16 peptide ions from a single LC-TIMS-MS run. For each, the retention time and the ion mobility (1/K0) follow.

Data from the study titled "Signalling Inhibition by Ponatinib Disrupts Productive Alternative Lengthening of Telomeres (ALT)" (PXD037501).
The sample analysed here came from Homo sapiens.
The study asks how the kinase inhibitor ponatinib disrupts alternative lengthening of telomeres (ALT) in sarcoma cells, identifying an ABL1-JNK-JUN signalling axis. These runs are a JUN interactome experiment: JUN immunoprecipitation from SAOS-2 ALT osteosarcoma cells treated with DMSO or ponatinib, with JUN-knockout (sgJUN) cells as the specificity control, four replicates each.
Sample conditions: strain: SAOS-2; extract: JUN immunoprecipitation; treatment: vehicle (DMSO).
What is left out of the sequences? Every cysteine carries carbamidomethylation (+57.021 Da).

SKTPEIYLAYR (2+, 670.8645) RT 35.1 min; 1/K0 = 0.908
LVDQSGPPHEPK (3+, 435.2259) RT 13.6 min; 1/K0 = 0.732
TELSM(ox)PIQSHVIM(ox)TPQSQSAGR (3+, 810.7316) RT 35.2 min; 1/K0 = 0.916
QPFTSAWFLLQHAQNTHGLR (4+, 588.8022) RT 68.8 min; 1/K0 = 0.821
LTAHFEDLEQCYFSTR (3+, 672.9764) RT 60.9 min; 1/K0 = 0.824
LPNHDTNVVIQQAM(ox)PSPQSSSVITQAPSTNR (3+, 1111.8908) RT 45.0 min; 1/K0 = 1.024
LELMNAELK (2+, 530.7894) RT 46.4 min; 1/K0 = 0.852
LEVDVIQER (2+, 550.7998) RT 39.1 min; 1/K0 = 0.834
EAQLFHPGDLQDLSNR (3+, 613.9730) RT 51.9 min; 1/K0 = 0.783
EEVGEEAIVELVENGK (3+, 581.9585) RT 76.8 min; 1/K0 = 0.840
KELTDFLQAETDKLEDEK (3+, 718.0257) RT 62.9 min; 1/K0 = 0.921
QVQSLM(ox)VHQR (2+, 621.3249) RT 12.6 min; 1/K0 = 0.894
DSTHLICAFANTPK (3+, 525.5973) RT 45.3 min; 1/K0 = 0.780
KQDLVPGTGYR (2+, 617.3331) RT 20.5 min; 1/K0 = 0.881
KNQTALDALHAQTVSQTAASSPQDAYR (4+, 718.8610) RT 38.9 min; 1/K0 = 0.864
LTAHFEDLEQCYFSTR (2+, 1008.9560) RT 61.0 min; 1/K0 = 1.128